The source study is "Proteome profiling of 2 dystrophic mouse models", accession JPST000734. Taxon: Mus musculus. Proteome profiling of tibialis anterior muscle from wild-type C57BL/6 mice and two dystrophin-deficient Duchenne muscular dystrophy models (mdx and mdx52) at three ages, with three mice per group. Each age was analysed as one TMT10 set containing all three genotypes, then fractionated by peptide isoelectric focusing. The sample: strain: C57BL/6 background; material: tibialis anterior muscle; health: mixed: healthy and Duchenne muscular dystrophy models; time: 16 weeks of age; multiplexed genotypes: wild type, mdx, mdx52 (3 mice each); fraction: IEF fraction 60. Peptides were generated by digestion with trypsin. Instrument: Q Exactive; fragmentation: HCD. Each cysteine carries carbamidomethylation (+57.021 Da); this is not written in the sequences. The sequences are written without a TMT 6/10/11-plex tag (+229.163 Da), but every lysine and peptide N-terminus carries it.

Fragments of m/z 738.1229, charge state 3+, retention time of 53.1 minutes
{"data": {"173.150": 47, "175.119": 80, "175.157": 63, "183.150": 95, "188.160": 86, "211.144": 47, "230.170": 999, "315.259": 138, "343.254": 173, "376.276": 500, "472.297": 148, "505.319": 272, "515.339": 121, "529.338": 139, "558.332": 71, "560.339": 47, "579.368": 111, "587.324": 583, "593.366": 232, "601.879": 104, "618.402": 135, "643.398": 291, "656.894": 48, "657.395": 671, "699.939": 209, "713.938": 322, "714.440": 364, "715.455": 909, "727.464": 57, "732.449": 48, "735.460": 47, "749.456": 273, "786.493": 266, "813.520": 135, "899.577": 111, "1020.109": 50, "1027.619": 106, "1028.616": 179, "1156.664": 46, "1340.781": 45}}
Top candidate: LEDLKQQLAPLEK [99%]
Modifications: only the fixed ones
Elemental formula: C92[13C]12H177N20[15N]3O28
Calculated mass: 2211.3447 Da
Intensity explained: 79%
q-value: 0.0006
Protein's organism: Mus musculus
Residues whose order the peaks leave open: L4-K5
Peak labels:
ion	m/z
cleaved tag	230.170
y4	715.455
b7^2+	657.395
b3	587.324
y1	376.276
internal DLKQ	714.440
b8^2+	713.938
b9^2+	749.456
y2	505.319
y5	786.493
b6^2+	593.366
b1	343.254
b2	472.297
b5^2+	529.338
a1	315.259
y3	618.402
y10^2+	813.520
y6	899.577
internal PL-28	183.150
internal LKQQ	727.464
precursor-17^3+	732.449
internal PL	211.144